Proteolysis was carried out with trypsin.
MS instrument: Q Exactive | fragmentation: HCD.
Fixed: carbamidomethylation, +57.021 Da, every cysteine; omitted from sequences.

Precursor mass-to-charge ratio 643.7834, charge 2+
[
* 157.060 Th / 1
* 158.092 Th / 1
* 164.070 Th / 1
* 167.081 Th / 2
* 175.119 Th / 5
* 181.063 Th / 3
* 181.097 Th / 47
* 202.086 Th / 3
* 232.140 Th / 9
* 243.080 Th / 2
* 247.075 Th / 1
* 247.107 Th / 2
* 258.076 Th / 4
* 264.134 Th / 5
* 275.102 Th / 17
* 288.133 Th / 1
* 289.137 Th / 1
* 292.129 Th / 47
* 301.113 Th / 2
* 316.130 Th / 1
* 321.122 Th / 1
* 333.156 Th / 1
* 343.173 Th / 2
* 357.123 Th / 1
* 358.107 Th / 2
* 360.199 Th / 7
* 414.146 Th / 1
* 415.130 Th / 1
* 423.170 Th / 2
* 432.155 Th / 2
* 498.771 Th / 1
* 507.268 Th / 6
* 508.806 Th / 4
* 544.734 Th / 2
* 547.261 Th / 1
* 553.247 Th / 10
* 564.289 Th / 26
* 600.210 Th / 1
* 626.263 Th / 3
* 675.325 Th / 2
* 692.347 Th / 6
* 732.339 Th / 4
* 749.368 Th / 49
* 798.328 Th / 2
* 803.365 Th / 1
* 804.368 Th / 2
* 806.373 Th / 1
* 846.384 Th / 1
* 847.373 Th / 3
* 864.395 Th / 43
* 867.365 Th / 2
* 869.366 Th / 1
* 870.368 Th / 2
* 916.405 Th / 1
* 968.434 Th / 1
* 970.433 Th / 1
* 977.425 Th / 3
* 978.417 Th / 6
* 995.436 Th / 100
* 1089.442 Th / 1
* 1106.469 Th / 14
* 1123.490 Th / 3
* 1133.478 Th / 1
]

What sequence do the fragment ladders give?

For precursor m/z 643.7834 and charge 2+: neutral mass 1285.552 Da.

y series, reading in from the C-terminus, initial value water plus a proton (19.018):
y1 175.119: +156.101 = R
y2 232.140: +57.021 = G
y3 360.199: +128.059 = Q
y4 507.268: +147.069 = F
y5 564.289: +57.021 = G
y6 692.347: +128.058 = Q
y7 749.368: +57.021 = G
y8 864.395: +115.027 = D
y9 995.436: +131.041 = M
y10 1123.490: +128.054 = Q
Intact peptide (MH+) less the final y ion: 163.07 = Y

b ions read from the N-terminal end; the starting point is a proton (1.007):
b2 292.129: +291.122 = a gap that could be Q + Y
b3 423.170: +131.041 = M

The peptide comes out as YQMDGQGFQGR, calculated mass 1285.551 Da.

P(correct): 99%
Peak assignments:
158.092	y1-NH3
175.119	y1
232.140	y2
247.075	MD internal
264.134	a2
275.102	b2-NH3
292.129	b2
301.113	DGQ internal
333.156	QGF internal
343.173	y3-NH3
360.199	y3
423.170	b3
432.155	QMDG internal
507.268	y4
547.261	y5-NH3
553.247	y10-H2O++
564.289	y5
675.325	y6-NH3
692.347	y6
732.339	y7-NH3
749.368	y7
846.384	y8-H2O
847.373	y8-NH3
864.395	y8
977.425	y9-H2O
978.417	y9-NH3
995.436	y9
1106.469	y10-NH3
1123.490	y10